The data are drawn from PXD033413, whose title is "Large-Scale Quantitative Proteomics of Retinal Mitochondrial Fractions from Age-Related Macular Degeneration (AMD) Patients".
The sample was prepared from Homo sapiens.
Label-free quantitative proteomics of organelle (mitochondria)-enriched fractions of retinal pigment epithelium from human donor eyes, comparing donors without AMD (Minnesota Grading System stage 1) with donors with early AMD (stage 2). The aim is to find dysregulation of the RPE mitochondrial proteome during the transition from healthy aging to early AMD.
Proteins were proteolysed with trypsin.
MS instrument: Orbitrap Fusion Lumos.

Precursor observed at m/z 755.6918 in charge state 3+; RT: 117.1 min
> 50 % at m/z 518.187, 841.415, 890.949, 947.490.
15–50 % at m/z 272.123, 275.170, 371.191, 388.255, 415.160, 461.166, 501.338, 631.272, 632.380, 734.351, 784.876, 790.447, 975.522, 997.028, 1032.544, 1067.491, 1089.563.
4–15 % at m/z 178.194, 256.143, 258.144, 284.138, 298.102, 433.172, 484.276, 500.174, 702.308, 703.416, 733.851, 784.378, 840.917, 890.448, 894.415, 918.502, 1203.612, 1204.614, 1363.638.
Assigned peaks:
258.14 y2-NH3
275.17 y2
298.10 b3
388.26 y3
433.17 a4
461.17 b4
500.17 b5-H2O
501.34 y4
518.19 b5
631.27 b6
632.38 y5
702.31 b7
703.42 y6
790.45 y7
918.50 y9
975.52 y10
1032.54 y11
1089.56 y12
1203.61 y13
1204.61 y13 M+1
1363.64 y14
Leading candidate: [Gln->pyro-Glu]-QGEYGLASIC[Carbamidomethyl]NGGGGASAMLIQK (secure, 99%)
Mods: cyclisation to pyroglutamate on the N-terminus and carbamidomethylation on C10
Precursor error: -1.3 ppm
Bond coverage: 17 of 22
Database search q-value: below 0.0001
Protein match: Acetyl-CoA acetyltransferase, mitochondrial (ACAT1, P24752)
Observed mass: 2264.054 Da
Probably mixed in: GDVVIVLTGWRPGSGFTNTMR (3+), giving b3 272.12, b4 371.19, b5 484.28, y10 1067.49